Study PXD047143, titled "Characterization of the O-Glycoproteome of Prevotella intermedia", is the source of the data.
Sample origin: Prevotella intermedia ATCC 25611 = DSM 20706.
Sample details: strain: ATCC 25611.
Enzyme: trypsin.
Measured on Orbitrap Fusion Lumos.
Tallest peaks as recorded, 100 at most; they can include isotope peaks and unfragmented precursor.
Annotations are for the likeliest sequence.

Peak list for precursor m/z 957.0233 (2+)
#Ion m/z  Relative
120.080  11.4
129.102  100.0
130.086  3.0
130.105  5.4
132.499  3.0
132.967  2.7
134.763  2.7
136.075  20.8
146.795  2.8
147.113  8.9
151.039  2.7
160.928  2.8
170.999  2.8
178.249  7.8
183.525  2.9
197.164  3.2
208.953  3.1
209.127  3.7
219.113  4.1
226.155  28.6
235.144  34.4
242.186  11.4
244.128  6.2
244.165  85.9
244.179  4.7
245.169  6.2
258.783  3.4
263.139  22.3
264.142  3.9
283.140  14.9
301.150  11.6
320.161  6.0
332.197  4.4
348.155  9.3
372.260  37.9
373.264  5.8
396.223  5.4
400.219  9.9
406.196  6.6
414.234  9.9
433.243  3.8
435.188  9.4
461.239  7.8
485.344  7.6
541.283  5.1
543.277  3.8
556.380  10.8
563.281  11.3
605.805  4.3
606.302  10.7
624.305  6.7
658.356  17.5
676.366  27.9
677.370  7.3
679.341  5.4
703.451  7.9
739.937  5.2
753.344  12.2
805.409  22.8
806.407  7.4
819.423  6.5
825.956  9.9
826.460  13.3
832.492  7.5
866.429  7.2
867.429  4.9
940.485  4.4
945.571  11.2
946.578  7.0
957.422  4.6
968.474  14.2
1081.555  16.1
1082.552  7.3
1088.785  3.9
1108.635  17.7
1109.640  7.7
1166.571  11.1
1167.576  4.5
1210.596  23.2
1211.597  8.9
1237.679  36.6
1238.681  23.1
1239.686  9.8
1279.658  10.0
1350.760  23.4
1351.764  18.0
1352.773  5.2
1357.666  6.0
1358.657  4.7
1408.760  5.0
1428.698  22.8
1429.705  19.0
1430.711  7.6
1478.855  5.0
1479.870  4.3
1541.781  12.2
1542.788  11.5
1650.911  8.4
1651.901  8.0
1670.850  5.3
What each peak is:
y1	147.113
y2	244.165
y3	372.260
y4	485.344
y5	556.380
y6	703.451
y7	832.492
y8	945.571
y9	1108.635
y10	1237.679
y11	1350.760
y12	1478.855
y12 2+	739.937
y14	1650.911
y14 2+	825.956
b2	263.139
b3	320.161
b4	435.188
b5	563.281
b6	676.366
b7	805.409
b8	968.474
b9	1081.555
b9 2+	541.283
b10	1210.596
b10 2+	605.805
b11	1357.666
b11 2+	679.341
b12	1428.698
b13	1541.781
y1-H2O	129.102
y1-NH3	130.086
y2-H2O	226.155
b6-H2O	658.356
a2	235.144
internal-FA	219.113
internal-KI	242.186
internal-DK	244.128
internal-GDK	301.150
internal-FAI	332.197
internal-EFA	348.155
internal-VGDK	400.219
internal-IEY	406.196
internal-GDKI	414.234
internal-IEFA	461.239
Imm-F	120.080
Imm-Y	136.075
y1-H2O isotope	130.105
y2 isotope	245.169
b2 isotope	264.142
y3 isotope	373.264
b6 isotope	677.370
b7 isotope	806.407
y14 2+ isotope	826.460
y8 isotope	946.578
b9 isotope	1082.552
y9 isotope	1109.640
b10 isotope	1211.597
y10 isotope	1238.681
y10 2nd isotope	1239.686
y11 isotope	1351.764
y11 2nd isotope	1352.773
b12 isotope	1429.705
b12 2nd isotope	1430.711
y12 isotope	1479.870
b13 isotope	1542.788
y14 isotope	1651.901
Peptide call: YVGDKIEYIEFAIKPK - 99%
Modified residues: none; Chemical formula: C92H141N19O25; Calculated monoisotopic mass: 1912.0346 Da; Explained intensity: 85%; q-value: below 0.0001; Measured neutral mass: 1912.032 Da; Order taken from the database: Y1-V2